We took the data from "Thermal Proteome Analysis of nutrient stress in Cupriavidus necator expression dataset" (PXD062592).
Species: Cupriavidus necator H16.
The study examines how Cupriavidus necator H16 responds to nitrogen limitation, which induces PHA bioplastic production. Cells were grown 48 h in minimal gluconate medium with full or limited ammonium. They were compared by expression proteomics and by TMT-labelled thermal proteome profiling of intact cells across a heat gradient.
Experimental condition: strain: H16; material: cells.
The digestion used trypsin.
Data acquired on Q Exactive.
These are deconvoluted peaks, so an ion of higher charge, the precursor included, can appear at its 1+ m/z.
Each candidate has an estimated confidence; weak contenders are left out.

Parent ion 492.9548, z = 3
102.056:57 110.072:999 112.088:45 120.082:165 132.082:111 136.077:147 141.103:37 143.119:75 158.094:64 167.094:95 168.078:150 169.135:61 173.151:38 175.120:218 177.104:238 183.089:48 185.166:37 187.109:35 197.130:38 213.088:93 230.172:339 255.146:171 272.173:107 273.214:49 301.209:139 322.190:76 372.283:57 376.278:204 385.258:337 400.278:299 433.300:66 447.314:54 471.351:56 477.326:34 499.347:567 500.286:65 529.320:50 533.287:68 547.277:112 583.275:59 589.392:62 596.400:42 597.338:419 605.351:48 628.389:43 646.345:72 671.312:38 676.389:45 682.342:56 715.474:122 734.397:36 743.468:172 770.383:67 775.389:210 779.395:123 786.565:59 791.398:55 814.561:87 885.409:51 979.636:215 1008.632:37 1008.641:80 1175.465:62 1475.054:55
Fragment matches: 175.120: y1; 272.173: y2; 385.258: y3; 500.286: y4; 597.338: y5; 734.397: y6; 301.209: b1; 400.278: b2; 499.347: b3; 596.400: b4; 743.468: b5; 158.094: y1-NH3; 255.146: y2-NH3; 273.214: a1; 372.283: a2; 471.351: a3; 715.474: a5; 169.135: int VP-CO; 197.130: int VP; 213.088: int PD; 110.072: Imm-H; 112.088: Imm-R-NH3; 120.082: Imm-F; 230.172: intact tag
Shortlist:
#1 (tmt)-AVVPFHPDIPR (0.99)
Molecular formula: C67[13C]4H110N17[15N]O16 | Intensity explained: 59% | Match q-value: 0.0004 | Precursor neutral mass: 1475.843 Da